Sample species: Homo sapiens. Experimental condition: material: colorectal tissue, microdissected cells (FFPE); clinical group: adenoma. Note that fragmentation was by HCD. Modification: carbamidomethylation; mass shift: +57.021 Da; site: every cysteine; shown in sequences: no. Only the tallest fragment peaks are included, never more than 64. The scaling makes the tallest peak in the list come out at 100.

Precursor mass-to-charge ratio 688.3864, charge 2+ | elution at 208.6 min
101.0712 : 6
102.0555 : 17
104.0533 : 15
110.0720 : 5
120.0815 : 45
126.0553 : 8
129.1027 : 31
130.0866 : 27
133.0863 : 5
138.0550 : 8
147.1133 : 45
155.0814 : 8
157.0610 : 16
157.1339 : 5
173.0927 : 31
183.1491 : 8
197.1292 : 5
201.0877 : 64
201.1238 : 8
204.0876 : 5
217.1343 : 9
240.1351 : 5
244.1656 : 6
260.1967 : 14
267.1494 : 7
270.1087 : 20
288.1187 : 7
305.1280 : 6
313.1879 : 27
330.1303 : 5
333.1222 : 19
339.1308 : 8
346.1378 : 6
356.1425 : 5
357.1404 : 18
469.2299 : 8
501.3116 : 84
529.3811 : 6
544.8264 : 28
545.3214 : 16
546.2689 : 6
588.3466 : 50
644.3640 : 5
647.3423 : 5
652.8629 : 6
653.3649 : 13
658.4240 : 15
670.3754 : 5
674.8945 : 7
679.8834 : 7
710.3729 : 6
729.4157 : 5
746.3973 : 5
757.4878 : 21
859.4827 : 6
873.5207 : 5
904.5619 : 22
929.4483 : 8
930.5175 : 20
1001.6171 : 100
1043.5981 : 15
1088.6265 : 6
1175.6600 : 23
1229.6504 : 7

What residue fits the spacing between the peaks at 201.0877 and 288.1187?
Difference 87.0310, in line with serine (S) (residue mass 87.0320).

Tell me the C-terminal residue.
Lysine (K).

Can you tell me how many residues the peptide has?
The peptide has 12 residues.

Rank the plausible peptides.
AESSPFVERLLK 0.99

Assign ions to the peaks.
102.0555 is imm E; 120.0815 is imm F; 129.1027 is y1-18; 130.0866 is y1-17; 147.1133 is y1; 173.0927 is a2; 201.0877 is b2; 260.1967 is y2; 270.1087 is b3-18; 288.1187 is b3; 357.1404 is b4-18; 501.3116 is y8^2+; 529.3811 is y4; 544.8264 is y9^2+; 588.3466 is y10^2+; 652.8629 is y11^2+; 658.4240 is y5; 757.4878 is y6; 904.5619 is y7; 1001.6171 is y8; 1229.6504 is b11

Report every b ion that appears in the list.
b2, b3 and b11.

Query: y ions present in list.
y1, y2, y4, y5, y6, y7, y8, y9, y10 and y11.

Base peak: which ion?
The signal at m/z 1001.6171 is annotated y8: the last 8 residues (PFVERLLK), charge 1+.